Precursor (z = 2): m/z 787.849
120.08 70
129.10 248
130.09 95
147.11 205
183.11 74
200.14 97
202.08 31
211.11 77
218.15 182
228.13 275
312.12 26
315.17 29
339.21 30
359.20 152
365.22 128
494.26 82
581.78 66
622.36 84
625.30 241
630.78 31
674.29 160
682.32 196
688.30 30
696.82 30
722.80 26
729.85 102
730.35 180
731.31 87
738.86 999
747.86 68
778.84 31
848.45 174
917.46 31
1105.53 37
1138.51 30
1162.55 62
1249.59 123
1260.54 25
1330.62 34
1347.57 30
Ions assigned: 147.11 is y1 +K; 218.15 is y2 +A; 365.22 is y3 +F; 494.26 is y4 +E; 622.36 is y5 +K; 848.45 is y7 +PE; 1260.54 is y11; 1347.57 is y12 +S; 674.29 is y12++; 731.31 is y13++ +N; 228.13 is b2 +IN; 315.17 is b3 +S; 129.10 is y1-H2O; 130.09 is y1-NH3; 1105.53 is y10-H3PO4; 1162.55 is y11-H3PO4; 581.78 is y11-H3PO4++; 1249.59 is y12-H3PO4; 625.30 is y12-H3PO4++; 682.32 is y13-H3PO4++; 722.80 is y13-NH3++; 211.11 is b2-NH3; 1330.62 is b13-H3PO4; 200.14 is a2; 738.86 is precursor-H3PO4++; 778.84 is precursor-H2O++; 202.08 is internal NS; 120.08 is F immonium
Peptide call: INSGGMS[+79.9663]PEKEFAK (confident, 99%)
Modifications: phosphorylation on S7; Theoretical neutral mass: 1573.6848 Da; Matched intensity: 83%; Bond coverage: 9 of 13; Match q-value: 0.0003; Taxon: Caenorhabditis elegans; Precursor neutral mass: 1573.683 Da

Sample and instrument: organism=Caenorhabditis elegans. Recorded for this sample: material: whole animals, neuronal proteins labelled by TurboID; genotype: pan-neuronal pkc-1(A160E) gain of function; pan-neuronal TurboID; time: young adult; extract: streptavidin-enriched proteins, phosphopeptides. The proteins had been digested by trypsin. Note that the data were acquired on Q Exactive HF with HCD fragmentation.